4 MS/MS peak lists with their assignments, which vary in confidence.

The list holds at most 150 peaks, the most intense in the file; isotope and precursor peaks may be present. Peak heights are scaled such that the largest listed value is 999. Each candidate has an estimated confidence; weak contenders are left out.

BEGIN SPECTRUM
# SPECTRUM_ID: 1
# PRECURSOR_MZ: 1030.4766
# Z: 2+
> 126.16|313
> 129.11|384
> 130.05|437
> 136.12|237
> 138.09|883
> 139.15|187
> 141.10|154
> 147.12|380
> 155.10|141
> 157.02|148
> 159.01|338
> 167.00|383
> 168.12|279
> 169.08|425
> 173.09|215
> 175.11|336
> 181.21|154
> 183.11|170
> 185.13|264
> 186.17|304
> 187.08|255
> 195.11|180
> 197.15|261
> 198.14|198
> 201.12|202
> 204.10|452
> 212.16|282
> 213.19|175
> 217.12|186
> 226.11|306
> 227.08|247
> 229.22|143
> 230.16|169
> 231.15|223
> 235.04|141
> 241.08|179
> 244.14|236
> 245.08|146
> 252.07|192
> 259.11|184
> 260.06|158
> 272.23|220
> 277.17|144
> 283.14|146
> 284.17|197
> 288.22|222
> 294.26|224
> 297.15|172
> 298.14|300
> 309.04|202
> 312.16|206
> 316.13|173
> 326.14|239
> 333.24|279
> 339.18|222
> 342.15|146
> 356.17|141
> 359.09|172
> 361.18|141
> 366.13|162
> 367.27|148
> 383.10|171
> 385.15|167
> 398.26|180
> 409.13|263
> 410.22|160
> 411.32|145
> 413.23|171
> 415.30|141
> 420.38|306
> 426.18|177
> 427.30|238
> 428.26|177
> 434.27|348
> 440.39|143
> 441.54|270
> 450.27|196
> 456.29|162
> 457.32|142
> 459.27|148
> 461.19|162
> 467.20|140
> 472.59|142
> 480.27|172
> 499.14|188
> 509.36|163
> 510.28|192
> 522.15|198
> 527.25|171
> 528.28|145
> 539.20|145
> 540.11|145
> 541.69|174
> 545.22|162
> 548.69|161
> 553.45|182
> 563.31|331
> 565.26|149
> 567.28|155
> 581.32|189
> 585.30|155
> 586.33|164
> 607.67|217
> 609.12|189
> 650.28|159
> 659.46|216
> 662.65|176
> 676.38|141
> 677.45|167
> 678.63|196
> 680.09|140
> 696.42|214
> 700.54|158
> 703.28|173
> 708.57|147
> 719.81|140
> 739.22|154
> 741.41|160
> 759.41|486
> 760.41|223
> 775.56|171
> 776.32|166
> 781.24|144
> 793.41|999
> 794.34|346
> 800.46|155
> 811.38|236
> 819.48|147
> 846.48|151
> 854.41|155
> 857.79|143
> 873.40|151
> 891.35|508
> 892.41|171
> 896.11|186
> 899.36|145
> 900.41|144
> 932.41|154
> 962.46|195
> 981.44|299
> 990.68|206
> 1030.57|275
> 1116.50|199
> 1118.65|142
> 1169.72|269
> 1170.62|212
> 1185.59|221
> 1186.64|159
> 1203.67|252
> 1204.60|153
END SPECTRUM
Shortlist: {"HRGS[Phospho]EEDPLLSPVETWK": 0.60, "HRGSEEDPLLS[Phospho]PVETWK": 0.40}
Source protein: Rho GTPase-activating protein 5 (Arhgap5, P97393)
Measured neutral mass: 2058.939 Da
Fragment ions (first sequence): 793.41: b7-H3PO4, 891.35: b7, 759.41: y6, 129.11: y1-H2O, 147.12: y1, 434.27: y3, 794.34: b7-H3PO4 isotope, 159.01: immonium W, 563.31: y4, 420.38: b4-H3PO4, 333.24: y2 or b3-H2O, 1169.72: y10, 1203.67: b11-H3PO4, 294.26: b2, 760.41: y6 isotope, 1170.62: y10 isotope, 1116.50: b10-H3PO4, 892.41: b7 isotope, 776.32: b6, 741.41: y6-H2O, 1204.60: b11-H3PO4 isotope, 873.40: b7-H2O, 846.48: y7, 277.17: b2-NH3

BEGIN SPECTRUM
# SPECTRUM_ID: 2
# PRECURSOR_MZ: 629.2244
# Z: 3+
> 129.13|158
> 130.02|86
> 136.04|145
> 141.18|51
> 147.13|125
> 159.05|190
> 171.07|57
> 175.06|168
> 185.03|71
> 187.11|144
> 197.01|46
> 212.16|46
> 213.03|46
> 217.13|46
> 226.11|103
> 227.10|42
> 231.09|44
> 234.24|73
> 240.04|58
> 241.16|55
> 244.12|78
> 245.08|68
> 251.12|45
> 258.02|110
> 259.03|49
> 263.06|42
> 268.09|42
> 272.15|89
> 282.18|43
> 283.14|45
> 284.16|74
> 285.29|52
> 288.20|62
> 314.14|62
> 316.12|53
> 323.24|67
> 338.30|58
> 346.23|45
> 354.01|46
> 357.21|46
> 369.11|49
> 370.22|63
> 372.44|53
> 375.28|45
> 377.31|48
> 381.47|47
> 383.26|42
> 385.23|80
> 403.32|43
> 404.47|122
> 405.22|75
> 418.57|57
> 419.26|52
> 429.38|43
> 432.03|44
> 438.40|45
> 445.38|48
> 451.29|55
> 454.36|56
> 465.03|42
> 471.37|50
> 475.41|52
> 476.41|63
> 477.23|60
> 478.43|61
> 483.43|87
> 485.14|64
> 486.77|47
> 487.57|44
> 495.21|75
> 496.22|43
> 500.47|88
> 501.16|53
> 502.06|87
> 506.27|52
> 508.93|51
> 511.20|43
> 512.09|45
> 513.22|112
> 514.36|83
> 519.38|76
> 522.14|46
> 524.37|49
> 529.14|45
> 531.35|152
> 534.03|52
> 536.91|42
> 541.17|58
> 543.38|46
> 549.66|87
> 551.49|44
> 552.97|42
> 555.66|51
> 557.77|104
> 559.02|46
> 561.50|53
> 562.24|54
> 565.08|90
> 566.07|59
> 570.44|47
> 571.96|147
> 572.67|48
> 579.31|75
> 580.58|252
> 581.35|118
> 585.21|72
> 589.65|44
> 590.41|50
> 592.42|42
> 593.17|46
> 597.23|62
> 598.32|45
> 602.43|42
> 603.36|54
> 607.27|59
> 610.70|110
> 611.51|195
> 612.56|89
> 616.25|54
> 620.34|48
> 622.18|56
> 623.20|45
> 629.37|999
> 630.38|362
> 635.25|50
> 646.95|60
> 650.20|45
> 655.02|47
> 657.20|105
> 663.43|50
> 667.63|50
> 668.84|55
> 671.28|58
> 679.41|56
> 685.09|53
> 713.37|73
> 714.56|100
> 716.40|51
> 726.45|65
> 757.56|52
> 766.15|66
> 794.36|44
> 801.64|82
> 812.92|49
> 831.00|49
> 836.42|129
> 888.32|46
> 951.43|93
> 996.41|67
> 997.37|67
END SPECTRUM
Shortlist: {"DASSDS[Phospho]EYDSDDDRTK": 0.45, "DASS[Phospho]DSEYDSDDDRTK": 0.35, "DAS[Phospho]SDSEYDSDDDRTK": 0.20}
Source protein: Eukaryotic translation initiation factor 5B (Eif5b, Q05D44)
Measured neutral mass: 1884.651 Da
Fragment ions (first sequence): 159.05: a2, 129.13: y1-H2O, 136.04: immonium Y, 187.11: b2, 836.42: y7, 147.13: y1, 557.77: y9²⁺, 951.43: y8, 519.38: y4, 476.41: y8²⁺, 635.25: b12-H3PO4²⁺

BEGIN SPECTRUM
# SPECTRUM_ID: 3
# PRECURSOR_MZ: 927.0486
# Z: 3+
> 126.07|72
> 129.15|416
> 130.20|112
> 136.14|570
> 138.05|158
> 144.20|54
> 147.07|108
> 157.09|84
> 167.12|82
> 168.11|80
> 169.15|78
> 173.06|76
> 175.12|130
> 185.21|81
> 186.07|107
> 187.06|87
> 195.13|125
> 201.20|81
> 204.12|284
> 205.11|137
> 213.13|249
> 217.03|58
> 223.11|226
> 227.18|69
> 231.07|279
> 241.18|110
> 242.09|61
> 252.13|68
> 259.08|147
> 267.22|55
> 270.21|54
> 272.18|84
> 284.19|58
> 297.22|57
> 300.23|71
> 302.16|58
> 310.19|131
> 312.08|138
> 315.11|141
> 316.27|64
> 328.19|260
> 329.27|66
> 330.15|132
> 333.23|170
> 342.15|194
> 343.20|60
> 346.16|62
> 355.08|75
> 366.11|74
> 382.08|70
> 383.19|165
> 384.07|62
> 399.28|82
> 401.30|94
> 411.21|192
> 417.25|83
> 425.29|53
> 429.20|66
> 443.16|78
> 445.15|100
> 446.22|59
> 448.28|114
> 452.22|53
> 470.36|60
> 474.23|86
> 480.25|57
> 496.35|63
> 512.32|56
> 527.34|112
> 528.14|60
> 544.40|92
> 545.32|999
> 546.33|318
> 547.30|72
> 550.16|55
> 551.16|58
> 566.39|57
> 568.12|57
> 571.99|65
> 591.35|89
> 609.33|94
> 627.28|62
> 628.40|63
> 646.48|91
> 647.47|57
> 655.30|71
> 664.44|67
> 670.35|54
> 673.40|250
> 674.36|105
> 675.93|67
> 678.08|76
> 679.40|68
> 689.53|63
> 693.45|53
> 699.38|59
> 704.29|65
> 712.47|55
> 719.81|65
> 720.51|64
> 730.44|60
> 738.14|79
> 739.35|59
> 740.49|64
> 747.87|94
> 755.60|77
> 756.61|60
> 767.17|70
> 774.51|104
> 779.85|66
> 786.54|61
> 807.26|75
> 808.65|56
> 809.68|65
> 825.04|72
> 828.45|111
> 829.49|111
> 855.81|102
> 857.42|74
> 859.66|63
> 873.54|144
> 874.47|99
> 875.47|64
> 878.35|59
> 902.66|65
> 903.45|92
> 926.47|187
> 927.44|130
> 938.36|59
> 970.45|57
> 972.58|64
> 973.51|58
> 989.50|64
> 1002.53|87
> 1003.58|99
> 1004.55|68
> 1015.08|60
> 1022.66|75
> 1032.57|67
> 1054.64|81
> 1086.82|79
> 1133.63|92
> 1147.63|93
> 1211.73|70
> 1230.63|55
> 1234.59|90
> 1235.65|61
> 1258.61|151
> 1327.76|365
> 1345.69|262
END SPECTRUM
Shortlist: unidentified
Measured neutral mass: 2778.124 Da

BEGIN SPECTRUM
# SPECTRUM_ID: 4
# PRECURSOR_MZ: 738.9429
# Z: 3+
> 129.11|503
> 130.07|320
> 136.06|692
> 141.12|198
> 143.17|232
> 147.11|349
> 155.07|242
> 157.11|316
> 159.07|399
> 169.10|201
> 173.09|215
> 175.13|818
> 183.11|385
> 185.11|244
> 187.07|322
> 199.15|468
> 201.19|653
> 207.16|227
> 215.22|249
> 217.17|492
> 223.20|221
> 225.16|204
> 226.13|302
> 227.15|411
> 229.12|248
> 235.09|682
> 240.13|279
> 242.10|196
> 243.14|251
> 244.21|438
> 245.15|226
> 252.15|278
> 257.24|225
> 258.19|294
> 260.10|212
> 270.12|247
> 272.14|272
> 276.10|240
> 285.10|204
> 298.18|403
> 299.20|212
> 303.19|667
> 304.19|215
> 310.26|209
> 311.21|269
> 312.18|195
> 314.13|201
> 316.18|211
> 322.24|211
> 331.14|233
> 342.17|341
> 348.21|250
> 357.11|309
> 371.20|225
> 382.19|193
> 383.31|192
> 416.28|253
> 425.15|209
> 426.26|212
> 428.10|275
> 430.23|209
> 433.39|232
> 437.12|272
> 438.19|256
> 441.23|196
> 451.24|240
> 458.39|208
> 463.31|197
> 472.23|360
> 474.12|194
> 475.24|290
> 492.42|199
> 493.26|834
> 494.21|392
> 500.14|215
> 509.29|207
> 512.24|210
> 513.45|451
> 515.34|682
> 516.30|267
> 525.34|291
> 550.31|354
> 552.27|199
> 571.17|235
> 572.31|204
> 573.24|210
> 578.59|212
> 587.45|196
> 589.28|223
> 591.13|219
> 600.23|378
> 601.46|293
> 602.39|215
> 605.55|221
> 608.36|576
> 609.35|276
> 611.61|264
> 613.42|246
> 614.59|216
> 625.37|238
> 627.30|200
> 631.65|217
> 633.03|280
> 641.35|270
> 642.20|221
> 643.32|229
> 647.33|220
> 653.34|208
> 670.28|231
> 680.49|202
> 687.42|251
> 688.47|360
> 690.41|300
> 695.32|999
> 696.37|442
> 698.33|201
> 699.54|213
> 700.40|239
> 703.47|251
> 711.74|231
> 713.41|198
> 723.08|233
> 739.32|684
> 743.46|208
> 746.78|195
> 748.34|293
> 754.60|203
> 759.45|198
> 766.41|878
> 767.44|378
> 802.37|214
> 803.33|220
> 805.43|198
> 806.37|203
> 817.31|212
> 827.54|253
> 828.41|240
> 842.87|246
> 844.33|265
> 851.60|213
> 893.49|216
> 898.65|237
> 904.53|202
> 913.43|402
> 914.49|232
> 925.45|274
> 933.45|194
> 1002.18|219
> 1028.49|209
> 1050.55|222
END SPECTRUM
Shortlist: none found
Measured neutral mass: 2213.807 Da

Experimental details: The sample material stems from Mus musculus. Source instrument: Orbitrap Fusion Lumos. The fragment scans are low resolution (about ±0.5 m/z).